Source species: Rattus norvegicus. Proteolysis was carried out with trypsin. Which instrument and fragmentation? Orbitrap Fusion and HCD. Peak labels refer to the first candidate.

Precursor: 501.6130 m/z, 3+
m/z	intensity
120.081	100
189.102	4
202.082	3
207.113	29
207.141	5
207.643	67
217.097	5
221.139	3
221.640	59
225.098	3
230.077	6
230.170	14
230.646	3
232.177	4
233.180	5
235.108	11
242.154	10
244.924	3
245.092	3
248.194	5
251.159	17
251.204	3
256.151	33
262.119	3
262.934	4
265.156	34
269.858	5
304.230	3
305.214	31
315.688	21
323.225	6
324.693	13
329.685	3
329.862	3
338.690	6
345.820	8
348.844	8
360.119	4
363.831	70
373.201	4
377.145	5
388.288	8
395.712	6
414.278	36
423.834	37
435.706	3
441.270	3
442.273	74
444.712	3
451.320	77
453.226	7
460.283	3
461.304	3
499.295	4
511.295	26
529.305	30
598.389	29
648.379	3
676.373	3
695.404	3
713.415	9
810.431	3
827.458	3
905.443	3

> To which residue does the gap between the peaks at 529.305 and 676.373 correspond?
A difference of 147.068 is observed; it matches phenylalanine (F), residue mass 147.068.

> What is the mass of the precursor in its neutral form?
It comes to 1501.817 Da, via (m/z − 1.00728) × 3.

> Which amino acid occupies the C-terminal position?
K, that is, lysine.

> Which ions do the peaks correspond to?
y1 (451.320), y2 (598.389), y3 (713.415), y4 (827.458), b1 (442.273), b1²⁺ (221.640), b2 (529.305), b2²⁺ (265.156), b3 (676.373), b3²⁺ (338.690), b4²⁺ (395.712), b5 (905.443), b5²⁺ (453.226), y3-H2O (695.404), y4-NH3 (810.431), b2-H2O (511.295), b2-H2O²⁺ (256.151), b3-H2O²⁺ (329.685), b5-NH3²⁺ (444.712), a1 (414.278), a3 (648.379), internal ND-CO (202.082), internal SF-CO (207.113), internal SF-H2O (217.097), internal ND (230.077), internal SF (235.108), internal FN (262.119), internal FND (377.145), imm F (120.081), intact tag (305.214)

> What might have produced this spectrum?
[+304.2071]-HSFNDFK[+304.2071]
Match probability: 99%
Competing matches: none in contention

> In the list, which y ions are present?
y1, y2, y3 and y4.

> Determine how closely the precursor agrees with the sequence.
m/z calculated: 501.6131. Resulting error: -0.2 ppm.